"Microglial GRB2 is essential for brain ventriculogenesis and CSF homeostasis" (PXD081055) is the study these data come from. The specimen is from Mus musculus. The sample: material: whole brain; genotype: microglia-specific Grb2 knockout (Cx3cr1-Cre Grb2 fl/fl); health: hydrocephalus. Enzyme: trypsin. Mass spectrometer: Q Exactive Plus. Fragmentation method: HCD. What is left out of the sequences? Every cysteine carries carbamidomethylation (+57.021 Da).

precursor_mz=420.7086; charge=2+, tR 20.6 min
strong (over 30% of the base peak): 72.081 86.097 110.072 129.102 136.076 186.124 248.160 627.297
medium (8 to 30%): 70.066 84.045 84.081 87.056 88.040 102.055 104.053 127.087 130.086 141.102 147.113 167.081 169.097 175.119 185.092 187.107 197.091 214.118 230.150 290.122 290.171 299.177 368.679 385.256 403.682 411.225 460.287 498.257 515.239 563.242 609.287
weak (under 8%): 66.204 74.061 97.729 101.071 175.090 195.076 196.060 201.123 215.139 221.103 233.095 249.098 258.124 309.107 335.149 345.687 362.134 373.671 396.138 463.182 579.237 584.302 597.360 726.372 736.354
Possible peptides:
* NVESYTK - 99%
Modifications: none; Molecular formula: C36H57N9O14; Monoisotopic mass: 839.4025 Da; Share of listed intensity explained: 51%; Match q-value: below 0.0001; Protein match: Dolichyl-diphosphooligosaccharide--protein glycosyltransferase subunit 1 (Rpn1, Q91YQ5); Position in protein: 182-188; Protein's organism: Mus musculus; Observed mass: 839.403 Da
Labelled peaks:
m/z 186.124: a2
m/z 72.081: Imm-V
m/z 627.297: y5
m/z 136.076: Imm-Y
m/z 129.102: y1-H2O
m/z 248.160: y2
m/z 84.081: Imm-K-NH3
m/z 147.113: y1
m/z 498.257: y4
m/z 609.287: y5-H2O
m/z 87.056: a1
m/z 130.086: y1-NH3
m/z 102.055: Imm-E
m/z 214.118: b2
m/z 84.045: Imm-E-H2O
m/z 411.225: y3
m/z 230.150: y2-H2O
m/z 197.091: b2-NH3
m/z 74.061: Imm-T
m/z 726.372: y6